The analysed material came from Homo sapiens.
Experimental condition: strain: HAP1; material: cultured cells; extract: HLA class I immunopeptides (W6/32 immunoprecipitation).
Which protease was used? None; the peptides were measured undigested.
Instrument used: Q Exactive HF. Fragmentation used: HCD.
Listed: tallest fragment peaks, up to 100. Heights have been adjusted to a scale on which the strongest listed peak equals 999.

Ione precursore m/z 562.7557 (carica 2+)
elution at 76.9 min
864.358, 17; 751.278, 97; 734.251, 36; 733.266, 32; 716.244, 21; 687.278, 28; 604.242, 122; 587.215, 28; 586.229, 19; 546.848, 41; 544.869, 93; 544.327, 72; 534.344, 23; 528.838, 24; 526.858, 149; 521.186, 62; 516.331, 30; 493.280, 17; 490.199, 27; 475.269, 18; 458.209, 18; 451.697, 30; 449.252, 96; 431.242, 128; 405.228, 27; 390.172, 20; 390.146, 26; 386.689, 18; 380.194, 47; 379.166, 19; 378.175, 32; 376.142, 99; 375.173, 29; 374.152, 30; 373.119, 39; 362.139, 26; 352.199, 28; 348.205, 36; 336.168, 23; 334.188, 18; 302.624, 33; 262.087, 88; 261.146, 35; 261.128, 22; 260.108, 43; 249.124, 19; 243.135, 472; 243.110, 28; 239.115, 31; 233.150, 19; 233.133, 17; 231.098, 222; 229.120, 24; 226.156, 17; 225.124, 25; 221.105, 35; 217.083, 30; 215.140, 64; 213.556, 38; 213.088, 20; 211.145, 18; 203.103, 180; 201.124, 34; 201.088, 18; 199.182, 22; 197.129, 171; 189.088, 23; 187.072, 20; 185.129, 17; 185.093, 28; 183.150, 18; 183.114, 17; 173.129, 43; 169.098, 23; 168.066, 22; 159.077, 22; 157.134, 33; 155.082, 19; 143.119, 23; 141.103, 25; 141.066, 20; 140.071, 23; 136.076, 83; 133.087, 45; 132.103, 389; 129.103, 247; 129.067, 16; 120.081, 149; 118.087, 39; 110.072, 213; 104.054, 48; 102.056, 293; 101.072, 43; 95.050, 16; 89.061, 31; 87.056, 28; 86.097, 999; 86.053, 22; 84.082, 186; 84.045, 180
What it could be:
1. TEMQNM(+15.99)IEL: 99%
Mass error: +7.0 ppm; Bond coverage: 7 of 8; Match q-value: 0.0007; Protein match: RNA-binding protein 12 (RBM12, Q9NTZ6); Taxon: Homo sapiens; Precursor neutral mass: 1123.497 Da
Peak assignments: {"E-H2O immonium": 84.045, "L/I immonium": 86.097, "N immonium": 87.056, "Q immonium": 101.072, "E immonium": 102.056, "M immonium": 104.054, "y1": 132.103, "a2": 203.103, "b2-H2O": 213.088, "b2": 231.098, "internal M(+15.99)I-CO": 233.133, "internal QN": 243.110, "y2-H2O": 243.135, "internal MQ": 260.108, "internal M(+15.99)I": 261.128, "y2": 261.146, "internal NM(+15.99)": 262.087, "b3": 362.139, "internal MQN": 374.152, "internal NM(+15.99)I": 375.173, "internal QNM(+15.99)": 390.146, "internal M(+15.99)IE": 390.172, "b4": 490.199, "internal MQNM(+15.99)": 521.186, "b5-H2O": 586.229, "b5-NH3": 587.215, "b5": 604.242, "b6-CH4SO": 687.278, "b6-H2O": 733.266, "b6-NH3": 734.251, "b6": 751.278, "b7": 864.358}